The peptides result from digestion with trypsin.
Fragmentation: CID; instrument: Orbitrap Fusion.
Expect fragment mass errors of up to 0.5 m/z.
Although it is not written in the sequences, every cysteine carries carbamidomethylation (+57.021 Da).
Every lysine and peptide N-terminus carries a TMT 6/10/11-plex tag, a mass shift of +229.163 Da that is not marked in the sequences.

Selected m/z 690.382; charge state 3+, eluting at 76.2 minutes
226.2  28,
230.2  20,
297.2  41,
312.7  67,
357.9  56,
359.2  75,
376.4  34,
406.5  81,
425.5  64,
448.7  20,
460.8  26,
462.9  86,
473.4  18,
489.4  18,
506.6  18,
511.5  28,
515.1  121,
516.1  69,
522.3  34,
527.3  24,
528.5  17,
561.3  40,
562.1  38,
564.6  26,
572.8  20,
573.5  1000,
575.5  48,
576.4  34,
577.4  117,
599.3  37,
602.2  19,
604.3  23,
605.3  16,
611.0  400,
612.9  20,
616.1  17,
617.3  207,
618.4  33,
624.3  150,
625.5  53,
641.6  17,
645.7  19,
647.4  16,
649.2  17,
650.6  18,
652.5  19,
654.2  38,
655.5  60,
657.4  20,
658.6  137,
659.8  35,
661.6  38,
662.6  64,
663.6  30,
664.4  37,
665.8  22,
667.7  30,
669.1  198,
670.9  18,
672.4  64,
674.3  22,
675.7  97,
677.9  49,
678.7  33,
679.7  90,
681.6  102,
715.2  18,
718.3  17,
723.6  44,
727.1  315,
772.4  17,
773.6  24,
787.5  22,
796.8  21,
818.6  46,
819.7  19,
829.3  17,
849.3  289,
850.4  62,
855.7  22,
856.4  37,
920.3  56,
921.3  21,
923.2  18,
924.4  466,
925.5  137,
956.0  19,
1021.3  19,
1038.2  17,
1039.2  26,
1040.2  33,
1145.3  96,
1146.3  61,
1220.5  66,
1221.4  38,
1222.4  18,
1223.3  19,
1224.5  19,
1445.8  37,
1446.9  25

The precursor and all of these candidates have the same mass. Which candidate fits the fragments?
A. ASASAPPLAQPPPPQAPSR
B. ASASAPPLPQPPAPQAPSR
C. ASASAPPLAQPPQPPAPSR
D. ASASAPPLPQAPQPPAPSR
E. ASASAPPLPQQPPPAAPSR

Option D, ASASAPPLPQAPQPPAPSR. Matched b and y ions per candidate: 13 for A, 11 for B, 16 for C, 18 for D and 10 for E.

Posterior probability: 0.99
Peaks accounted for:
- y3, 359.2
- y5, 527.3
- y6, 624.3
- y8, 849.3
- y9, 920.3
- y9^2+, 460.8
- y11, 1145.3
- y11^2+, 573.5
- y14^2+, 727.1
- b5, 617.3
- b8, 924.4
- b8^2+, 462.9
- b11, 1220.5
- b11^2+, 611.0
- b13, 1445.8
- b5-H2O, 599.3
- b5 isotope, 618.4
- y8 isotope, 850.4
- y9 isotope, 921.3
- b8 isotope, 925.5
- y11 isotope, 1146.3
- b11 isotope, 1221.4
- b13 isotope, 1446.9